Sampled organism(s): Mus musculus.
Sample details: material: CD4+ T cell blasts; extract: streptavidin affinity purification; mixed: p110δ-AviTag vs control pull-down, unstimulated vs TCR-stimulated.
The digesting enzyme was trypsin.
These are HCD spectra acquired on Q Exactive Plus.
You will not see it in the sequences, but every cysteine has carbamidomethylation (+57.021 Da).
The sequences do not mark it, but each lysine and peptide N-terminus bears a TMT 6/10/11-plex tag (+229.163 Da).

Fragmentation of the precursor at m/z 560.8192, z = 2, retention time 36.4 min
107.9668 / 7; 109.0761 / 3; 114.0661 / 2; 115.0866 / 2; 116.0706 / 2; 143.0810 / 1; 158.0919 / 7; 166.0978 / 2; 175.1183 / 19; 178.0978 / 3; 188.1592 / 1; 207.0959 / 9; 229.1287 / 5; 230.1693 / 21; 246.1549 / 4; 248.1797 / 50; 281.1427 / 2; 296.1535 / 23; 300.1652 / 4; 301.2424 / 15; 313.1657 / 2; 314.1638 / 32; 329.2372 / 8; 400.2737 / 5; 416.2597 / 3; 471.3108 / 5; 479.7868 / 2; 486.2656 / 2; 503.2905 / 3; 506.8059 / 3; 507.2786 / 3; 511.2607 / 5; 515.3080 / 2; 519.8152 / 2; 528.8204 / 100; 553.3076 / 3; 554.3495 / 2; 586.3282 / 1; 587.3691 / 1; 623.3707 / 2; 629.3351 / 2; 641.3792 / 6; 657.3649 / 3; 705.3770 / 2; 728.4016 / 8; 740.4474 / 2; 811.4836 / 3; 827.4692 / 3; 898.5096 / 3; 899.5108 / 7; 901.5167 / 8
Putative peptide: VAAM(ox)SVAAR
Match probability: 0.99
Precursor mass error: -3.1 ppm; Matched intensity: 55%; Bonds covered: 7 of 8; Order taken from the database: V6-A7
Matched peaks: [(158.0919, "y1-NH3"), (175.1183, "y1"), (229.1287, "y2-NH3"), (230.1693, "whole tag"), (246.1549, "y2"), (300.1652, "y3-NH3"), (301.2424, "a1"), (329.2372, "b1"), (400.2737, "b2"), (416.2597, "y4"), (471.3108, "b3"), (486.2656, "y5-NH3"), (503.2905, "y5"), (528.8204, "prec-CH4SO++"), (554.3495, "b4-CH4SO"), (586.3282, "y6-CH4SO"), (641.3792, "b5-CH4SO"), (657.3649, "y7-CH4SO"), (705.3770, "b5"), (728.4016, "y8-CH4SO"), (740.4474, "b6-CH4SO"), (811.4836, "b7-CH4SO")]